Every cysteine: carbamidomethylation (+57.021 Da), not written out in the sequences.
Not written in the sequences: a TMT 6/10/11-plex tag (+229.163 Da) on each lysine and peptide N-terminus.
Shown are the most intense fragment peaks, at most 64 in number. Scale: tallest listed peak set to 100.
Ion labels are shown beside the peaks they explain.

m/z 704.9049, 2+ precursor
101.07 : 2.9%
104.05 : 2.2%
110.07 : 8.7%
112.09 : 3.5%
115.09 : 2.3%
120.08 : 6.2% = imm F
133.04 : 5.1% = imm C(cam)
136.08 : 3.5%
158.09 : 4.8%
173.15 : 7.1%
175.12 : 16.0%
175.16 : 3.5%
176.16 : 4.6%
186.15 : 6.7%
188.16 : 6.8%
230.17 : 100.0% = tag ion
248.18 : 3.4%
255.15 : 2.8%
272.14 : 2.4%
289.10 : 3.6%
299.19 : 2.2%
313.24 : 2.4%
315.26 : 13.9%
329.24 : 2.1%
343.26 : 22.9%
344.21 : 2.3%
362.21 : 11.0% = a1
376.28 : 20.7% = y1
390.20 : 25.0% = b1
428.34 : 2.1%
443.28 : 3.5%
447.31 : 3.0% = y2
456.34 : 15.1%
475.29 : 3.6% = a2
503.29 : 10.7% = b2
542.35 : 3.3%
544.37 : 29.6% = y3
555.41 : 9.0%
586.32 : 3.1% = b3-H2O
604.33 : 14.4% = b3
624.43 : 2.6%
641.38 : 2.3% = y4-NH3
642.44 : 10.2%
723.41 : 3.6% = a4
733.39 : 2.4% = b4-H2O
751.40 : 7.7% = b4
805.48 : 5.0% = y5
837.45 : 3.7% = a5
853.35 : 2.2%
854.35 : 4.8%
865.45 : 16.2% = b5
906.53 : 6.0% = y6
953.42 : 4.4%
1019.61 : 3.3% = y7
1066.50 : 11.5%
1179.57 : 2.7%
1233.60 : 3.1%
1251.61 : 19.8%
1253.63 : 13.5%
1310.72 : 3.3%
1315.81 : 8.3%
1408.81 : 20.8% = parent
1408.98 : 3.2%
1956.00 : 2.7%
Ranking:
1. CLTFNPAK, probability 99%
Modified residues: only the fixed ones | Chemical formula: C58[13C]8H107N13[15N]2O16S | Source protein: Cyclin-dependent kinase 6 (CDK6, Q00534) | Protein positions: 280-287 | Taxon: Homo sapiens | Neutral mass: 1407.795 Da | Residues whose order the peaks leave open: none

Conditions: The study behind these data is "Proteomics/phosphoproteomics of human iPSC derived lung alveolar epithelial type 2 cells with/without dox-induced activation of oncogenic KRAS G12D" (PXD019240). Source organism: Homo sapiens. Experimental condition: strain: iPSC line with NKX2-1 GFP and SFTPC tdTomato reporters; material: iPSC-derived alveolar epithelial type 2 cells; genotype: doxycycline-inducible KRAS G12D in AAVS1; extract: whole proteome; tmt mix: doxycycline vs vehicle. The sample was digested using trypsin. Spectrometer: Q Exactive HF-X. Fragment m/z values are singly charged equivalents where a charge could be assigned, and as recorded otherwise.